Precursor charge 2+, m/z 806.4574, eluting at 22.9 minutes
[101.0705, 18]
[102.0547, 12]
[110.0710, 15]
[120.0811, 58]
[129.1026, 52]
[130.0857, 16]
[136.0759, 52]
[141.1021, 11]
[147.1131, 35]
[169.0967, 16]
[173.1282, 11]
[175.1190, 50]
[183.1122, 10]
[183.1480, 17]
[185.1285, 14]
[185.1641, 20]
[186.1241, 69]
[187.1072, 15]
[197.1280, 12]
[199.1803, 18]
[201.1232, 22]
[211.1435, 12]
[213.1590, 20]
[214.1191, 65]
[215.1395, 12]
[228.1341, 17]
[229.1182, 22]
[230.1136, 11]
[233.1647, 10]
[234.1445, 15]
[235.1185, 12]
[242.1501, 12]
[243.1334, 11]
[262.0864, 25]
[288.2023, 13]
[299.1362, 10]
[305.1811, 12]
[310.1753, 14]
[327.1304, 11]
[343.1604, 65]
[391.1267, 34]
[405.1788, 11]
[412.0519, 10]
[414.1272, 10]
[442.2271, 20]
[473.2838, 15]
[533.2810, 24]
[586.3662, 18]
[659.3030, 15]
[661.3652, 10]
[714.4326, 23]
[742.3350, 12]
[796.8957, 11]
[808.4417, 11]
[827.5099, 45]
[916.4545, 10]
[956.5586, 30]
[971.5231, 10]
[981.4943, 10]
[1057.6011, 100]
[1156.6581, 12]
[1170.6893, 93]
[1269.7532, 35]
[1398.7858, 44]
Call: NVEVLTELQLNAIR
Confidence: almost certain, 99%
Other candidates: none close
Mods: none | Calculated monoisotopic mass: 1610.8992 Da | Precursor error: +0.7 ppm | Intensity explained: 57% | Bond coverage: 11 of 13 | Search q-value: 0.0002 | Observed mass: 1610.900 Da | Stretches of unproven order: N1-V2, N11-A12
Fragment matches: 175.1190 (y1) | 288.2023 (y2) | 473.2838 (y4) | 586.3662 (y5) | 714.4326 (y6) | 827.5099 (y7) | 956.5586 (y8) | 1057.6011 (y9) | 1170.6893 (y10) | 1269.7532 (y11) | 1398.7858 (y12) | 214.1191 (b2) | 343.1604 (b3) | 442.2271 (b4) | 186.1241 (a2) | 185.1285 (AI internal) | 185.1641 (VL-CO internal) | 197.1280 (LT-H2O internal) | 201.1232 (VE-CO internal) | 213.1590 (VL internal) | 215.1395 (LT internal) | 228.1341 (LN internal) | 229.1182 (VE internal) | 242.1501 (LQ internal) | 243.1334 (EL internal) | 101.0705 (immonium Q) | 102.0547 (immonium E)

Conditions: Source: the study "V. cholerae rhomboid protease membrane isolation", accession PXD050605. Sample origin: Vibrio cholerae O1 biovar El Tor str. N16961. The sample: strain: N16961; material: membrane fraction; fraction: gel band 10. Cleavage enzyme: trypsin. Instrument of acquisition: Orbitrap Fusion Lumos.